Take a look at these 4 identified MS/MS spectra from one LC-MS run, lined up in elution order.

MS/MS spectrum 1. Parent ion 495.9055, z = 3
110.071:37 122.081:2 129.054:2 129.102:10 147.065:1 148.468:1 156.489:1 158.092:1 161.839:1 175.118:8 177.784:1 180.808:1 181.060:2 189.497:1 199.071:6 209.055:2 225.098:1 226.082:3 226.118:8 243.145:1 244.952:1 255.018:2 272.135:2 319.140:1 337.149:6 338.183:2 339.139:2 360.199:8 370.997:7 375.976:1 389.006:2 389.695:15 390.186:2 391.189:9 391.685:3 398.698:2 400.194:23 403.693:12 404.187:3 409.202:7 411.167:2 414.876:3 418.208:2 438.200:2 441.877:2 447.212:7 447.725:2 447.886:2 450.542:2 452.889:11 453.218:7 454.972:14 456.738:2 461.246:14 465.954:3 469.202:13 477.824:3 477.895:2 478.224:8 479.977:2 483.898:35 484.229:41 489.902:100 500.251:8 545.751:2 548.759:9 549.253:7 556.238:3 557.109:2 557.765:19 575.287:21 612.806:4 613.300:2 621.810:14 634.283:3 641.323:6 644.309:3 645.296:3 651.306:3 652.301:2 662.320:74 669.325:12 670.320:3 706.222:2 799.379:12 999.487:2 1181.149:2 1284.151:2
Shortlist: {"ENKDSLHSNTANR": "confident"}
Modified residues: none
Backbone bonds with an ion: 11 of 12
Measured neutral mass: 1484.695 Da
Fragment assignments: 489.902 -> precursor-18^3; 662.320 -> y6; 110.071 -> imm H; 400.194 -> y7^2; 575.287 -> y5; 557.765 -> y10^2; 621.810 -> y11^2; 461.246 -> y4; 469.202 -> b4-18; 403.693 -> b7-18^2; 799.379 -> y7; 669.325 -> b6-18; 452.889 -> y12^3; 391.189 -> y7-18^2; 548.759 -> y10-18^2; 360.199 -> y3; 500.251 -> y9^2; 175.118 -> y1; 549.253 -> y10-17^2; 447.212 -> b8-18^2; 612.806 -> y11-18^2; 670.320 -> y12-17^2; 404.187 -> b7-17^2; 556.238 -> b5-18; 391.685 -> y7-17^2; 226.082 -> b2-18; 414.876 -> y11^3; 644.309 -> y6-18; 645.296 -> y6-17; 999.487 -> y9; 613.300 -> y11-17^2; 272.135 -> y2-17; 338.183 -> SLH internal; 339.139 -> HSN internal; 456.738 -> y8^2; 447.725 -> y8-18^2; 243.145 -> NK internal; 225.098 -> HS internal; 158.092 -> y1-17

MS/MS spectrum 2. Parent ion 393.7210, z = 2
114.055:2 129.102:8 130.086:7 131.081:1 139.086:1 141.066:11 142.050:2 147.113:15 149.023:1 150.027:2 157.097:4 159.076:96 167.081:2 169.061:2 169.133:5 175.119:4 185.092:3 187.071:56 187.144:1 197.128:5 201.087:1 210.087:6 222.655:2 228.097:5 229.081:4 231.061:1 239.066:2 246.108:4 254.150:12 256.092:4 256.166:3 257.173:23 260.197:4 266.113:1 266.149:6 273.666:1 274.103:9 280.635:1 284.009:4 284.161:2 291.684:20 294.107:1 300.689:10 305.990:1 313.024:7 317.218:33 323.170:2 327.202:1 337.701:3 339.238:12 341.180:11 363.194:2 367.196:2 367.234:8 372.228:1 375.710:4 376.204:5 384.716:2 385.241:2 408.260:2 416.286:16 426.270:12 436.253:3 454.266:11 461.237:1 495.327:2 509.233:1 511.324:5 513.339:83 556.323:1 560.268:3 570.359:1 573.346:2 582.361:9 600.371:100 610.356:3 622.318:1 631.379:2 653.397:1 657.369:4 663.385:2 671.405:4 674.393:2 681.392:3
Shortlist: {"DASPVGIK": "confident"}
Modified residues: none
Backbone bonds with an ion: 7 of 7
Measured neutral mass: 785.427 Da
Fragment assignments: 600.371 -> y6; 159.076 -> a2; 513.339 -> y5; 187.071 -> b2; 317.218 -> y3; 257.173 -> y5^2; 291.684 -> y6-18^2; 416.286 -> y4; 147.113 -> y1; 254.150 -> PVG internal; 341.180 -> SPVG internal; 300.689 -> y6^2; 582.361 -> y6-18; 274.103 -> b3; 367.234 -> PVGI internal; 129.102 -> y1-18; 130.086 -> y1-17; 266.149 -> SPV-18 internal; 169.133 -> PV-28 internal; 197.128 -> PV internal; 246.108 -> a3; 260.197 -> y2; 157.097 -> VG internal; 256.092 -> b3-18; 671.405 -> y7; 185.092 -> SP internal; 384.716 -> precursor-18^2; 167.081 -> SP-18 internal; 284.161 -> SPV internal; 169.061 -> b2-18; 509.233 -> b6-18; 327.202 -> y7-18^2; 622.318 -> b7-18; 653.397 -> y7-18

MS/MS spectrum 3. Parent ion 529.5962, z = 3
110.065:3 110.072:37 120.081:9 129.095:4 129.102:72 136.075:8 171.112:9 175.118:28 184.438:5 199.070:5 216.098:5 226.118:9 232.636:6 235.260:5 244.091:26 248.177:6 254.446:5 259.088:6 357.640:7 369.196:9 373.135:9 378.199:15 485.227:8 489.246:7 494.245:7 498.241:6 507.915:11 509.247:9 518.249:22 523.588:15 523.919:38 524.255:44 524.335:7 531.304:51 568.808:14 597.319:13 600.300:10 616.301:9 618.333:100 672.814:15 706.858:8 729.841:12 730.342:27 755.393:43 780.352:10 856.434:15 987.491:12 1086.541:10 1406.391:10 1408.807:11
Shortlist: {"KNEEVMTHSGLWR": "confident"}
Modified residues: none
Backbone bonds with an ion: 9 of 12
Measured neutral mass: 1585.767 Da
Fragment assignments: 618.333 -> y5; 531.304 -> y4; 524.255 -> precursor-17^3 M+1; 755.393 -> y6; 523.919 -> precursor-17^3; 110.072 -> imm H; 175.118 -> y1; 244.091 -> NE internal; 378.199 -> y6^2; 672.814 -> y11^2; 856.434 -> y7; 523.588 -> precursor-18^3; 987.491 -> y8; 729.841 -> y12^2; 1086.541 -> y9; 600.300 -> b5; 171.112 -> GL internal; 373.135 -> NEE internal; 369.196 -> y6-18^2; 226.118 -> b2-17; 485.227 -> b8^2; 494.245 -> y8^2; 216.098 -> NE-28 internal

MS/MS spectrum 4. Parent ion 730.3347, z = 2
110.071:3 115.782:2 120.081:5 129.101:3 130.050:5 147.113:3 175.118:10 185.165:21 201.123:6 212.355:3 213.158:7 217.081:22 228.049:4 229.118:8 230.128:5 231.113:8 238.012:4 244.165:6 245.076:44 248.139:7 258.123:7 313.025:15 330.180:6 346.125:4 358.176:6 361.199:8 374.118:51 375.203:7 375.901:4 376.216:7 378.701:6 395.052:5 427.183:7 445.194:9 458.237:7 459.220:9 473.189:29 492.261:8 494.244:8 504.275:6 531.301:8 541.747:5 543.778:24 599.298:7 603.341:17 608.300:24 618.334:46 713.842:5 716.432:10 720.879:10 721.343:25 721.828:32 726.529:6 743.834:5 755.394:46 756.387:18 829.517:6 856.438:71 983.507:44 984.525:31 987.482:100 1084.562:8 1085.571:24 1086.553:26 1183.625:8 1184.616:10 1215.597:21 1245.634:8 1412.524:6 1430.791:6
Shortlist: {"N(deam)EEVMTHSGLWR": "confident"}
Modified residues: deamidation on N1
Backbone bonds with an ion: 9 of 11
Measured neutral mass: 1458.655 Da
Fragment assignments: 987.482 -> y8; 856.438 -> y7; 374.118 -> b3; 755.394 -> y6; 618.334 -> y5; 245.076 -> b2; 721.828 -> precursor-17^2; 473.189 -> b4; 1086.553 -> y9; 543.778 -> y9^2; 608.300 -> y10^2; 217.081 -> a2; 1215.597 -> y10; 175.118 -> y1; 445.194 -> a4; 494.244 -> y8^2; 531.301 -> y4; 361.199 -> y2; 229.118 -> EV internal; 599.298 -> y10-18^2; 201.123 -> EV-28 internal; 228.049 -> b2-17; 346.125 -> a3; 110.071 -> imm H

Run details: The origin of the sample is Homo sapiens. The proteins were cleaved with trypsin. Frag. method: HCD.